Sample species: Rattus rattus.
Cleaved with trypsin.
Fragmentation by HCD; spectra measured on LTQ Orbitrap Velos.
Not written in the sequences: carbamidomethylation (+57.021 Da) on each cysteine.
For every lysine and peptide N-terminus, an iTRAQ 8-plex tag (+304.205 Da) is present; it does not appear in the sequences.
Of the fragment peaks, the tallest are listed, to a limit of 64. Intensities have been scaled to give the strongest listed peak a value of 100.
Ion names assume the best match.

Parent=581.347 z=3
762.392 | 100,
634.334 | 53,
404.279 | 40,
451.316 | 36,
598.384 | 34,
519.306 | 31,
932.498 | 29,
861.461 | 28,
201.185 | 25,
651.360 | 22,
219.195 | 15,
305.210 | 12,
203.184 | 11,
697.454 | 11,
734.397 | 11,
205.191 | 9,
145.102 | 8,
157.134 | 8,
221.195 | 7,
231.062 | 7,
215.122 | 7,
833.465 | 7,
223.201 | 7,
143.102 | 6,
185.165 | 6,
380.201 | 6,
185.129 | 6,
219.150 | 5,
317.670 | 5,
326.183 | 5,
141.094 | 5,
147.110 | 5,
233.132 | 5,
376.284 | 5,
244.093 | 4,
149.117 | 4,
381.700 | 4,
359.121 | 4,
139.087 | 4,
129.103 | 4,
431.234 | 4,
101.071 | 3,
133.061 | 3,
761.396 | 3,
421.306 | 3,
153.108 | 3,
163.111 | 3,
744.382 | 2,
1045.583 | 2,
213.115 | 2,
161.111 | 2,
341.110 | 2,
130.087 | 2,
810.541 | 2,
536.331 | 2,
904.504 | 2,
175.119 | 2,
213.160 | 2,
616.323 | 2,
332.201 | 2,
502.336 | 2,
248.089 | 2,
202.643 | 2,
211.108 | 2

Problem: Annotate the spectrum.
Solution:
101.07 imm Q
157.13 internal AI-CO
185.13 internal AI
185.17 internal IV-CO
213.16 internal IV
231.06 internal DD
244.09 internal DQ
305.21 whole tag
359.12 internal DDQ
376.28 a1
404.28 b1
451.32 y1
519.31 b2
598.38 y2
616.32 b3-H2O
634.33 b3
697.45 y3
734.40 a4
744.38 b4-H2O
762.39 b4
810.54 y4
833.47 a5
861.46 b5
904.50 a6
932.50 b6
1045.58 b7

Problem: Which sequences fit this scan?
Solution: VDDQVAIVFK
Reliability: 0.99

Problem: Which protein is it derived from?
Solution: Serine/threonine-protein phosphatase 2A activator (Ptpa, A0ABK0L0P6, Rattus norvegicus), residues 174 to 183.

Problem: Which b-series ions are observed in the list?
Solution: b1, b2, b3, b4, b5, b6 and b7.